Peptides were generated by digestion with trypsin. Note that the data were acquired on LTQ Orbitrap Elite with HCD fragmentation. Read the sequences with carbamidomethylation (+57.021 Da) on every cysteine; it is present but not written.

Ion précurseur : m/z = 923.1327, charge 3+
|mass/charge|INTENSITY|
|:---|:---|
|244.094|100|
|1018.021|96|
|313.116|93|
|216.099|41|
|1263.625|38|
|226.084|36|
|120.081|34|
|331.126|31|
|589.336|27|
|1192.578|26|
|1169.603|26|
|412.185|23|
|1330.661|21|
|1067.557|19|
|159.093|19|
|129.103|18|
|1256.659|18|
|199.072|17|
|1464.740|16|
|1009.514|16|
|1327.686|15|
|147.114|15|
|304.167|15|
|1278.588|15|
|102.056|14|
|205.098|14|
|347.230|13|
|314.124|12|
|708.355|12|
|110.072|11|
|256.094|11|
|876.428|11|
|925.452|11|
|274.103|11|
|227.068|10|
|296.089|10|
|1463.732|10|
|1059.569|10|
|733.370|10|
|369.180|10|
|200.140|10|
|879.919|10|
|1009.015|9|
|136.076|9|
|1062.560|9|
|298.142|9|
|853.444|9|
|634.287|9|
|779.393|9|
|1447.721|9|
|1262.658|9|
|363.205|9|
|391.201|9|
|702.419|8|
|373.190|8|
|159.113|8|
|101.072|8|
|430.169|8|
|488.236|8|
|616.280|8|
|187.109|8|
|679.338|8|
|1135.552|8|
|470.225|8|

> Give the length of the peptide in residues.
Residues: 26.

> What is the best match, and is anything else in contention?
  NESVGFVPTMGALHAGHCSLINQSIK (99%)

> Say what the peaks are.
{"immonium Q": 101.072, "immonium E": 102.056, "immonium H": 110.072, "immonium F": 120.081, "y(1)-18": 129.103, "y(1)": 147.114, "SV-28 internal": 159.113, "SV internal": 187.109, "GF internal": 205.098, "a(2)": 216.099, "b(2)-18": 226.084, "b(2)-17": 227.068, "b(2)": 244.094, "VGF internal": 304.167, "b(3)-18": 313.116, "b(3)": 331.126, "y(3)": 347.230, "MGAL internal": 373.190, "SVGF internal": 391.201, "b(4)-18": 412.185, "y(5)": 589.336, "b(6)-18": 616.280, "b(6)": 634.287, "y(6)": 702.419, "y(16)(2+)": 853.444, "y(19)-18(2+)": 1009.015, "y(19)-17(2+)": 1009.514, "y(19)(2+)": 1018.021, "y(9)": 1062.560, "y(20)(2+)": 1067.557, "y(22)(2+)": 1169.603, "y(11)": 1256.659, "y(24)(2+)": 1262.658, "y(12)": 1327.686, "y(13)-17": 1447.721, "y(13)": 1464.740}

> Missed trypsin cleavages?
No site was missed.

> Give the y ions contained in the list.
y1, y3, y5, y6, y9, y11, y12, y13, y16, y19, y20, y22 and y24.

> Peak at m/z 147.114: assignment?
The annotation at m/z 147.114 is y(1), which stands for the last residue (K), charge 1+.